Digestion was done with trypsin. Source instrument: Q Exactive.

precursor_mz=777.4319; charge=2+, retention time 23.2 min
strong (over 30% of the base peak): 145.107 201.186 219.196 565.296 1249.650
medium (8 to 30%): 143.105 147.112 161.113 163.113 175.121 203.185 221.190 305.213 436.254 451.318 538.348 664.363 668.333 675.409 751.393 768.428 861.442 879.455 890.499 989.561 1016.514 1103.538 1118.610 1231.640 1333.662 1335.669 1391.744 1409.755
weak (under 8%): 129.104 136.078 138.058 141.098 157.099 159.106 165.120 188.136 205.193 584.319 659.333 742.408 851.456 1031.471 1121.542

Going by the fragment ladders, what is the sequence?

The 2+ precursor at m/z 777.4319 corresponds to a neutral mass of 1552.849 Da.

y series, reading in from the C-terminus, initial value water plus a proton (19.018):
y1 451.318: +432.300 = K(+304.21)
y2 538.348: +87.030 = S
y3 675.409: +137.061 = H
y5 890.499: +215.090 = a gap consistent with N + T, or Q + S
y6 989.561: +99.062 = V
y7 1118.610: +129.049 = E
Last y ion to whole peptide (MH+): 435.25 = M with the terminal +304.21

b ions read from the N-terminal end; the starting point is a proton (1.007):
b1 436.254: +435.247 = M with the terminal +304.21
b2 565.296: +129.042 = E
b3 664.363: +99.067 = V
b4 751.393: +87.030 = S
b5 879.455: +128.062 = Q
b6 1016.514: +137.059 = H
b7 1103.538: +87.024 = S
Mass difference, last b ion to MH+ minus H2O: 432.31 = K(+304.21)

The matching peptide is (itraq8)-MEVSQHSK(itraq8); 1552.849 Da is its calculated mass.

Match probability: 0.99
Marked peaks:
b2: 565.296
b1: 436.254
y2: 538.348
prec-H2O^2+: 768.428
y7: 1118.610
y5: 890.499
b3: 664.363
y1: 451.318
b5: 879.455
y3: 675.409
cleaved tag: 305.213
y6: 989.561
b6: 1016.514
b7: 1103.538
b4: 751.393
b5-H2O: 861.442
a5: 851.456